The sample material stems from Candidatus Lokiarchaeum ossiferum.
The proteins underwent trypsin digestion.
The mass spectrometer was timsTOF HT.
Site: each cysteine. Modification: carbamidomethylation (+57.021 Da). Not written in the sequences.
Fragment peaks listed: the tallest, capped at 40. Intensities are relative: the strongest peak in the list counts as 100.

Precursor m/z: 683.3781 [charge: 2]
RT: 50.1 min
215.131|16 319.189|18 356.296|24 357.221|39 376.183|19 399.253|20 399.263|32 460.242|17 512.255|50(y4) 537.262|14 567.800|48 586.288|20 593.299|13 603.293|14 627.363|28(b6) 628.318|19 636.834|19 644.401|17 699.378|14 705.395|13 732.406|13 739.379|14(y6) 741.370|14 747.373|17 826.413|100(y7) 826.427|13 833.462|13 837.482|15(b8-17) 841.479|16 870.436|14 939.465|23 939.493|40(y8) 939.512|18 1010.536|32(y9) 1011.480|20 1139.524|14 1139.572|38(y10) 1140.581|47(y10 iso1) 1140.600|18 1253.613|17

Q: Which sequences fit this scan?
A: ILEALSQVAYMK
Chance of being right: 99%

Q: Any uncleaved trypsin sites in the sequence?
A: No missed cleavages.

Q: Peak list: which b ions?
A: b6.

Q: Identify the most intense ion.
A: Assignment for m/z 826.413: y7, i.e. the last 7 residues (SQVAYMK), charge 1+.

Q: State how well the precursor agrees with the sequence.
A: The m/z calculates to 683.3760, so the error is +3.1 ppm.